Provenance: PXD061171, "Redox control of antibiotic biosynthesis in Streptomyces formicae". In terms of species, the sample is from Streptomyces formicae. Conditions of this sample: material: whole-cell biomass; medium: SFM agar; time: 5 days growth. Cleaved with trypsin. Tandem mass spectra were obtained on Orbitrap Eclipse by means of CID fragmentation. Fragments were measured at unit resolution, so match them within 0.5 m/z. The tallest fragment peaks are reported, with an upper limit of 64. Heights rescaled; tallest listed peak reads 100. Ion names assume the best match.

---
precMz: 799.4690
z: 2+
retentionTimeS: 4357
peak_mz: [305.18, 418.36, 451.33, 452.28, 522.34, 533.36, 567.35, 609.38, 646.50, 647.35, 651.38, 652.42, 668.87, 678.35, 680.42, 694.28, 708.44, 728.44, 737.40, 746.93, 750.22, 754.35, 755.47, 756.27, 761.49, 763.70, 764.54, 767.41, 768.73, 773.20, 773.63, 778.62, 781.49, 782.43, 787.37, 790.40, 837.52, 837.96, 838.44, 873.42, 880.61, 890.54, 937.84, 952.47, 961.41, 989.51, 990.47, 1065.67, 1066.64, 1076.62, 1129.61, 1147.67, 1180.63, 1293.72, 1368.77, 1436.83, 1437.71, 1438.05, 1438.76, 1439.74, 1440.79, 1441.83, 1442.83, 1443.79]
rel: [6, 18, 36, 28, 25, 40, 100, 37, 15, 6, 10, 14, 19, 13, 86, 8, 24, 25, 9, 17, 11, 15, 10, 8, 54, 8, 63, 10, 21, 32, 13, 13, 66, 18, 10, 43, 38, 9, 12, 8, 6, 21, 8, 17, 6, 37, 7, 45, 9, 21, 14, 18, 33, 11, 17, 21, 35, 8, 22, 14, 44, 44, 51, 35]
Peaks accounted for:
- b1, 418.36
- y1, 451.33
- y2, 522.34
- b2, 533.36
- y3, 609.38
- b3, 646.50
- b3 isotope, 647.35
- y4, 708.44
- b4, 761.49
- prec-H2O^2, 790.40
- y5, 837.52
- b5, 890.54
- y6, 952.47
- a6, 961.41
- b6, 989.51
- b6 isotope, 990.47
- y7, 1065.67
- y7 isotope, 1066.64
- b7, 1076.62
- b8-H2O, 1129.61
- b8, 1147.67
- y8, 1180.63
Suggested sequence: [TMTpro]-LDLDEVSAK[TMTpro]
Estimated confidence: 99%
Chemical formula: C58[13C]14H122N12[15N]4O23
Mass error: +0.9 ppm
Intensity explained: 36%
Neutral mass: 1596.923 Da
Residues the ladder does not order: none